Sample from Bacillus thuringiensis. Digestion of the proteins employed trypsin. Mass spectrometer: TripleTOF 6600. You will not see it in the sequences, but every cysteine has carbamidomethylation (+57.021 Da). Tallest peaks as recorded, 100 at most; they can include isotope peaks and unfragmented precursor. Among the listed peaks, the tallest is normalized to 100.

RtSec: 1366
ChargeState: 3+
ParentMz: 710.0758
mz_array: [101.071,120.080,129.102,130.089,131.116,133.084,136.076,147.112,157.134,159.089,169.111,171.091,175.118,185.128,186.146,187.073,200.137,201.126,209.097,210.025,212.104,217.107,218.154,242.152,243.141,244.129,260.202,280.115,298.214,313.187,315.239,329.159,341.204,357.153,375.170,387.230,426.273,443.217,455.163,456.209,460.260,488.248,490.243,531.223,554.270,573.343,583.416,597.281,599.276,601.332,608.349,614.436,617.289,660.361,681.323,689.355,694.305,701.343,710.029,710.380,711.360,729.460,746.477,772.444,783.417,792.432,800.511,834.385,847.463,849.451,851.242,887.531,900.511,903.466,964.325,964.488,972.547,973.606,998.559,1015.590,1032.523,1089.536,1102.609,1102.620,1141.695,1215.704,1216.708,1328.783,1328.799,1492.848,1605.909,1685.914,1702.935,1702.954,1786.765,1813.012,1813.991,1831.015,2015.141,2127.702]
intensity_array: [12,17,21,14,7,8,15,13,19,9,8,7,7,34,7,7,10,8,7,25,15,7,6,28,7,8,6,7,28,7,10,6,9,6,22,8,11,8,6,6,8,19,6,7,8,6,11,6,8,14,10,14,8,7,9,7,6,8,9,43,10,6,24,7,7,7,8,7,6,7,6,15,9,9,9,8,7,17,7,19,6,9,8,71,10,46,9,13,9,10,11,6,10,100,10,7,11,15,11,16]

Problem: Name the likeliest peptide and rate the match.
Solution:
  IALQPNYLISQSADKVVLR | 99%

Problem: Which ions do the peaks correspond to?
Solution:
175.118,y1
614.436,y5
729.460,y6
800.511,y7
887.531,y8
1015.590,y9
1102.620,y10
1215.704,y11
608.349,y11^2+
1328.783,y12
1605.909,y14
1702.954,y15
1831.015,y16
972.547,y17^2+
2015.141,y18
185.128,b2
298.214,b3
426.273,b4
998.559,y9-NH3
1685.914,y15-NH3
1813.012,y16-H2O
1813.991,y16-NH3
783.417,b7-NH3
157.134,a2
187.073,internal AD
212.104,internal PN
242.152,internal LQ
244.129,internal DK
313.187,internal ALQ
488.248,internal PNYL
601.332,internal PNYLI
101.071,Imm-Q
136.076,Imm-Y
1216.708,y11 iso1

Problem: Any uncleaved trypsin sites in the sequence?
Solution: The missed-cleavage count is 1, with no cut after K15.